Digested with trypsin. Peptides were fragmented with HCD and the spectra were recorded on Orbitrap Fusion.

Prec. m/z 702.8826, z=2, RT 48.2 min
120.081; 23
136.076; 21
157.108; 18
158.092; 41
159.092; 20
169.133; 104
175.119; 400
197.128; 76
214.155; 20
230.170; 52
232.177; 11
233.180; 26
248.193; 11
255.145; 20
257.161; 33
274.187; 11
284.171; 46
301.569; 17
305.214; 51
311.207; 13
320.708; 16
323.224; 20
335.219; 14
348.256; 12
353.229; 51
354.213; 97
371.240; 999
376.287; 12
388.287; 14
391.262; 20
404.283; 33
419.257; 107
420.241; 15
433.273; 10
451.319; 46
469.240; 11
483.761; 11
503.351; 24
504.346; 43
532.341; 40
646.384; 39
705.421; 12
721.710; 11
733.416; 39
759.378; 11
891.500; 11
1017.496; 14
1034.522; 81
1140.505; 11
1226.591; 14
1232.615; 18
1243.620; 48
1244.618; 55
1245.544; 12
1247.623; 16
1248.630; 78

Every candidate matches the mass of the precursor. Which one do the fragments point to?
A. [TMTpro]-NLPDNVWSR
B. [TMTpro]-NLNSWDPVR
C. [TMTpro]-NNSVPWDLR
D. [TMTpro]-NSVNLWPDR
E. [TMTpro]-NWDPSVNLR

B, i.e. [TMTpro]-NLNSWDPVR. Matched b and y ions: 3 for A, 9 for B, 2 for C, 2 for D and 2 for E.

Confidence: 99%
Peaks accounted for: y1 = 175.12 | y2 = 274.19 | y3 = 371.24 | y6 = 759.38 | b1 = 419.26 | b2 = 532.34 | b3 = 646.38 | b4 = 733.42 | b6 = 1034.52 | y1-H2O = 157.11 | y1-NH3 = 158.09 | y2-NH3 = 257.16 | y3-H2O = 353.23 | y3-NH3 = 354.21 | y4-NH3 = 469.24 | b6-NH3 = 1017.50 | a1 = 391.26 | a2 = 504.35 | a4 = 705.42 | internal PV-CO = 169.13 | internal PV = 197.13 | immonium W = 159.09 | intact tag = 305.21